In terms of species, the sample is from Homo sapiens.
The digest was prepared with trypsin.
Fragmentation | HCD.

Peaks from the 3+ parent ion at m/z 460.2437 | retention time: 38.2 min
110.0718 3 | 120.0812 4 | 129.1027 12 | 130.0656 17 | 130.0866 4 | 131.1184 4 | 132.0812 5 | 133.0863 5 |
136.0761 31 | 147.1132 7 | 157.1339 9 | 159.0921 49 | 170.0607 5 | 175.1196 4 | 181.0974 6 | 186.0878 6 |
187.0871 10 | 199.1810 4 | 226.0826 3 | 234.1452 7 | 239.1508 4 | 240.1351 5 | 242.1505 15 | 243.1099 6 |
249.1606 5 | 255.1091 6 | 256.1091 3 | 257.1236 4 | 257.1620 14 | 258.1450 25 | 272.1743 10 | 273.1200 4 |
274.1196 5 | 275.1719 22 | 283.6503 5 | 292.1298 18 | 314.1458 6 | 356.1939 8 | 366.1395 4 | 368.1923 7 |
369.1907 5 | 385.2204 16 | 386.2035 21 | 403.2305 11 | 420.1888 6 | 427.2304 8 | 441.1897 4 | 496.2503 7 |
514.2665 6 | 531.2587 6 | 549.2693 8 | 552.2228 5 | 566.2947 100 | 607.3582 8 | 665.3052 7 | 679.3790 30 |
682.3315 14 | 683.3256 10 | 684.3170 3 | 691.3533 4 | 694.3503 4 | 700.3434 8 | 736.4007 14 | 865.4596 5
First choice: LQNASWIYQQK
Reliability: almost certain
Modified residues: none | Elemental formula: C63H95N17O18 | Monoisotopic mass: 1377.7041 Da | Matched intensity: 72% | Bond coverage: 9 of 10 | Residues whose order the peaks leave open: L1-Q2
Fragment assignments:
566.2947  y4
159.0921  W immonium
136.0761  Y immonium
679.3790  y5
258.1450  y2-NH3
275.1719  y2
386.2035  y3-NH3
292.1298  int YQ
385.2204  y3-H2O
242.1505  b2
257.1620  y2-H2O
682.3315  b6-H2O
129.1027  y1-H2O
403.2305  y3
549.2693  y4-NH3
427.2304  b4
356.1939  b3
700.3434  b6
496.2503  b5-H2O
147.1132  y1
514.2665  b5
186.0878  int NA
420.1888  int YQQ
255.1091  int NAS-H2O
314.1458  int QNA
243.1099  int QN
283.6503  y4++
274.1196  int SW
865.4596  y6
130.0866  y1-NH3
273.1200  int NAS
257.1236  int QQ
256.1091  int SW-H2O